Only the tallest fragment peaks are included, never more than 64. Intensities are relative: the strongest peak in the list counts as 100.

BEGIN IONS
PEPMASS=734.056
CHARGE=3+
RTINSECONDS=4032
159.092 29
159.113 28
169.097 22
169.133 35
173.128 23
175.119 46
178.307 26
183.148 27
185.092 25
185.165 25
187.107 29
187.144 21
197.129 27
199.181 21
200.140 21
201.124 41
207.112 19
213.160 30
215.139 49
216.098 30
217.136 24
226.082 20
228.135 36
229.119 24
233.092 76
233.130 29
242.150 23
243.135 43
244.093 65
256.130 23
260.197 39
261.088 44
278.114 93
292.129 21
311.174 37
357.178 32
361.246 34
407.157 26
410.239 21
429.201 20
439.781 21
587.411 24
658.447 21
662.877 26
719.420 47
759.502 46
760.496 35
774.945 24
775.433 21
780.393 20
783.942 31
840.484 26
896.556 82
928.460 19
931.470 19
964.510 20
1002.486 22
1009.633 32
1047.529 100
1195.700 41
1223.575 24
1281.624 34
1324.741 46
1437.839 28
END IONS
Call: YNENLELEDAIHTAILTLK (confident, 99%)
Explained intensity: 38% | Backbone bonds with an ion: 14 of 18 | Residues whose order the peaks leave open: Y1-N2, D9-A10, L18-K19
Marked peaks: 260.197 y2; 361.246 y3; 587.411 y5; 658.447 y6; 759.502 y7; 896.556 y8; 1009.633 y9; 1195.700 y11; 1324.741 y12; 662.877 y12^2; 1437.839 y13; 719.420 y13^2; 783.942 y14^2; 840.484 y15^2; 278.114 b2; 407.157 b3; 439.781 y8-H2O^2; 774.945 y14-H2O^2; 775.433 y14-NH3^2; 261.088 b2-NH3; 357.178 ENL internal; 429.201 LEDA internal

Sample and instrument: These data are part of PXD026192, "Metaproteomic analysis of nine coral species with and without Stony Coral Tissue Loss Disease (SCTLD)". Sample details: organism: Meandrina meandrites; material: coral nubbin (tissue with skeleton). Peptides were produced with trypsin as the protease. Spectrometer: Orbitrap Fusion Lumos.